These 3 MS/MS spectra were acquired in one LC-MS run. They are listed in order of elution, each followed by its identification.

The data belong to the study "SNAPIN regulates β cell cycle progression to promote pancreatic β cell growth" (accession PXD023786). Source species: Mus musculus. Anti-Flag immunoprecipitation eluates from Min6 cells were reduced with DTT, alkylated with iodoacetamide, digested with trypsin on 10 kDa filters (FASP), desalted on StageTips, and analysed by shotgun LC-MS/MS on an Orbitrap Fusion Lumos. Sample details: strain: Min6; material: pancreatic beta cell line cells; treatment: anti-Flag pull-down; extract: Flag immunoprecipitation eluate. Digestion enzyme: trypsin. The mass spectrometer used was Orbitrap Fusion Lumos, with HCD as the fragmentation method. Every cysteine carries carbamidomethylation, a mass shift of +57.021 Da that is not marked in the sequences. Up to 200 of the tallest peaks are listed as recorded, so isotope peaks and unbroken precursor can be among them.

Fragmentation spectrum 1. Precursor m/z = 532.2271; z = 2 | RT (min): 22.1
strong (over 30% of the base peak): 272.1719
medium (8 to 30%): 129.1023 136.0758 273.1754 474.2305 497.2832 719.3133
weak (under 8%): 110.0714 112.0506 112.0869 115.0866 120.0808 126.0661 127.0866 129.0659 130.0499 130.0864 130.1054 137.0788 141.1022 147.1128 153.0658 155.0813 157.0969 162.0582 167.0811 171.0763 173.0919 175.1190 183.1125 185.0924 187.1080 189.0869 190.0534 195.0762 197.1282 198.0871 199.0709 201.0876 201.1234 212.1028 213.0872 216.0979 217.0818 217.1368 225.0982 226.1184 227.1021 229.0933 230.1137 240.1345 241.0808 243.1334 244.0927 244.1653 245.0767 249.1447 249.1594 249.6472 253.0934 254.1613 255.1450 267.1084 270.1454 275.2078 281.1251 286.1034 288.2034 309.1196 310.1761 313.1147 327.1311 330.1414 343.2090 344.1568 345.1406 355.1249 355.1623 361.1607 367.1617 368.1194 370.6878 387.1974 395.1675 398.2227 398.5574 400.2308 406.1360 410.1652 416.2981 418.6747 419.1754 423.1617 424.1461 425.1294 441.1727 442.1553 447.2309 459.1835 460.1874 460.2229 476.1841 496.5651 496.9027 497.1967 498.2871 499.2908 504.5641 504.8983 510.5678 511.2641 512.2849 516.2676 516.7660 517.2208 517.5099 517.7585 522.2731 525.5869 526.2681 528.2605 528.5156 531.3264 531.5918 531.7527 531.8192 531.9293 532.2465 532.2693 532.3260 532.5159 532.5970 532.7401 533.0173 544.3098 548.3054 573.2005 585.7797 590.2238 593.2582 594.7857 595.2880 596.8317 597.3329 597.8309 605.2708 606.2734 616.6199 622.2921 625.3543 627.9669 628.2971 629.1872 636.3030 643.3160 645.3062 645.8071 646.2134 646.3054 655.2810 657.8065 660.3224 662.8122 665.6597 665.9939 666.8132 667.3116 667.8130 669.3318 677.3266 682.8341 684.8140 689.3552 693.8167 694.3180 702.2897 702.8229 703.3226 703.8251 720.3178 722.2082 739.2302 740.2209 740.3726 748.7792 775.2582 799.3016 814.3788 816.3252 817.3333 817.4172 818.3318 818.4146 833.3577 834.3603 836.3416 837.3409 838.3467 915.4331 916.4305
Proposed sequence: (+42.01)-STNNMSDPR, 0.99
Modified residues: acetylation on the N-terminus
Molecular formula: C40H66N14O18S
Calculated mass: 1062.4400 Da
Observed mass: 1062.440 Da
Fragment ions: imm(R-NH3) (112.0869) | b1 (130.0499) | y1 (175.1190) | internal-TN-H2O (198.0871) | b2-H2O (213.0872) | internal-TN (216.0979) | internal-NN (229.0933) | y2-H2O (254.1613) | y2-NH3 (255.1450) | y2 (272.1719) | y2 M+1 (273.1754) | b3-H2O (327.1311) | internal-TNN (330.1414) | b3 (345.1406) | y3 (387.1974) | b4-H2O (441.1727) | b4-NH3 (442.1553) | b4 (459.1835) | b4 M+1 (460.1874) | y4 (474.2305) | b5-NH3 (573.2005) | b5 (590.2238) | y5 (605.2708) | y5 M+1 (606.2734) | y6-NH3 (702.2897) | y6 (719.3133) | y6 M+1 (720.3178) | b7-NH3 (775.2582) | y7-NH3 (816.3252) | y7-NH3 M+1 (817.3333) | y7-NH3 M+2 (818.3318) | y7 (833.3577) | y7 M+1 (834.3603)

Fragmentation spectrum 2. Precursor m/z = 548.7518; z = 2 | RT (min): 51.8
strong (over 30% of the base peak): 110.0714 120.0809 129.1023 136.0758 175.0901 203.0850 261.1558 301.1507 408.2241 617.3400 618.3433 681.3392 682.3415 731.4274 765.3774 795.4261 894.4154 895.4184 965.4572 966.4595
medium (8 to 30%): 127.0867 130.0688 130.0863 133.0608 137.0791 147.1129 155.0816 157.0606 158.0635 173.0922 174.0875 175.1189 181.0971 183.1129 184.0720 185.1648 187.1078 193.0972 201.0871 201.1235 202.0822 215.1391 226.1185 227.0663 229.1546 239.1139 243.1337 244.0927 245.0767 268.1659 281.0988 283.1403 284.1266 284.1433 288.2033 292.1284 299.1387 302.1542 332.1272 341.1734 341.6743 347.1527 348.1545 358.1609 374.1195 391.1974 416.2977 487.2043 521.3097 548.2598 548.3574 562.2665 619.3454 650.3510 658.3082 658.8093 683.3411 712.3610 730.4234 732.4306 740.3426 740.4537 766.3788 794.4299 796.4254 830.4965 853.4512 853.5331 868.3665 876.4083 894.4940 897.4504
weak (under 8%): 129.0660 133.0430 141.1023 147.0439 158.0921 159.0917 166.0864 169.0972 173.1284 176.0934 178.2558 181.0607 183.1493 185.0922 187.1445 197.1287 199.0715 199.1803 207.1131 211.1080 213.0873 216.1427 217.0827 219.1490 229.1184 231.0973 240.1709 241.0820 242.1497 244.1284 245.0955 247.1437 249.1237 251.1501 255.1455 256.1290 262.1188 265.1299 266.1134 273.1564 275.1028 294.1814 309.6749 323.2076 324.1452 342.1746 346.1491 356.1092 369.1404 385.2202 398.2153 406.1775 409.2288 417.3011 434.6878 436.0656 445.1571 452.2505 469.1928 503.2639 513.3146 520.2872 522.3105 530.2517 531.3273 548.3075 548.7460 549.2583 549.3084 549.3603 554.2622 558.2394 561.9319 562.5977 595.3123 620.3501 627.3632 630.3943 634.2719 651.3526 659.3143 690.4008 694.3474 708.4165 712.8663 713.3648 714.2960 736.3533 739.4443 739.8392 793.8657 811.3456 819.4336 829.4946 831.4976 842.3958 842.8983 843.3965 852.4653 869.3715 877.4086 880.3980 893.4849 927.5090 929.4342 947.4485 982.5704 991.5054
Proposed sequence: MAEDELFNK, 0.99
Modified residues: none
Molecular formula: C47H73N11O17S
Calculated mass: 1095.4907 Da
Observed mass: 1095.489 Da
Fragment ions: imm(F) (120.0809) | y1-H2O (129.1023) | y1-NH3 (130.0863) | y1 (147.1129) | a2 (175.0901) | a2 M+1 (176.0934) | b2 (203.0850) | y2-NH3 (244.1284) | y2 (261.1558) | b3 (332.1272) | internal-EDE-H2O (356.1092) | internal-DEL (358.1609) | internal-EDE (374.1195) | y3-NH3 (391.1974) | y3 (408.2241) | y3 M+1 (409.2288) | internal-AEDE (445.1571) | internal-EDEL (487.2043) | y4 (521.3097) | y4 M+1 (522.3105) | y5 (650.3510) | y5 M+1 (651.3526) | y6 (765.3774) | y6 M+1 (766.3788) | y7-H2O (876.4083) | y7-H2O M+1 (877.4086) | y7 (894.4154) | y7 M+1 (895.4184) | y8-H2O (947.4485) | y8 (965.4572) | y8 M+1 (966.4595)

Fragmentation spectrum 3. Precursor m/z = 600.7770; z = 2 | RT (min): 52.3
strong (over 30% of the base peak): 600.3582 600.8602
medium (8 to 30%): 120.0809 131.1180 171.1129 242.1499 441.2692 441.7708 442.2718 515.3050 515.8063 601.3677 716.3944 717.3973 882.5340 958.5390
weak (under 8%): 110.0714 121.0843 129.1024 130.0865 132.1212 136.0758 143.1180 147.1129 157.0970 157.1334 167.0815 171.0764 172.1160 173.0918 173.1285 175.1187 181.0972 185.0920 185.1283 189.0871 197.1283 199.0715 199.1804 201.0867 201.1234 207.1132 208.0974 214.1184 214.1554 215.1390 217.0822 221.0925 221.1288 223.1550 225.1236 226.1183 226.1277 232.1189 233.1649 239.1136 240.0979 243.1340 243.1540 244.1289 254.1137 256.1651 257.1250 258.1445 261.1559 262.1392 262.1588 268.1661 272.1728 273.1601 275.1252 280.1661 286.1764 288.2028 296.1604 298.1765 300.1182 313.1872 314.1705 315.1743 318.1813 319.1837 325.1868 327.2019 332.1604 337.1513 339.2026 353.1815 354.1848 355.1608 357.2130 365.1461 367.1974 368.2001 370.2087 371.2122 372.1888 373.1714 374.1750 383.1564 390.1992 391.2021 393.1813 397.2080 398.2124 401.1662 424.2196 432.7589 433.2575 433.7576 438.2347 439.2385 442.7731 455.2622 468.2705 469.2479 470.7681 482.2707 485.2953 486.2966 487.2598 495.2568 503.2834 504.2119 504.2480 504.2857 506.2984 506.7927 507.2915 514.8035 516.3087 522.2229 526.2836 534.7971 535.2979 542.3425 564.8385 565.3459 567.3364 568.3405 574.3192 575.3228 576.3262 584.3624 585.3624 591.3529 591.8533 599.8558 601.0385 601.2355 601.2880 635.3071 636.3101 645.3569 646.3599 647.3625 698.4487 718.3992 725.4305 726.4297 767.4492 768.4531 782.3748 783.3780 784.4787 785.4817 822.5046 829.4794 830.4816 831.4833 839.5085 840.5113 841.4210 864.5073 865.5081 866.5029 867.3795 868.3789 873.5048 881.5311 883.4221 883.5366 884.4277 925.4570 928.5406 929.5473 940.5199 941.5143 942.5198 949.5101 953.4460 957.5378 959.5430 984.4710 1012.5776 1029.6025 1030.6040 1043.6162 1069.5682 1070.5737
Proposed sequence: ESTTFIEMDK, 0.90
Modified residues: none
Molecular formula: C51H81N11O20S
Calculated mass: 1199.5380 Da
Observed mass: 1199.539 Da
Fragment ions: imm(F) (120.0809) | imm(F) M+1 (121.0843) | y1-H2O (129.1024) | y1-NH3 (130.0865) | y1 (147.1129) | a2 (189.0871) | b2-H2O (199.0715) | b2 (217.0822) | y2-H2O (244.1289) | y2 (262.1392) | b3-H2O (300.1182) | y3 (393.1813) | b4-H2O (401.1662) | y4-H2O (504.2119) | y4 (522.2229) | y5 (635.3071) | y5 M+1 (636.3101) | y6 (782.3748) | y6 M+1 (783.3780) | y7 (883.4221) | y7 M+1 (884.4277) | y8 (984.4710)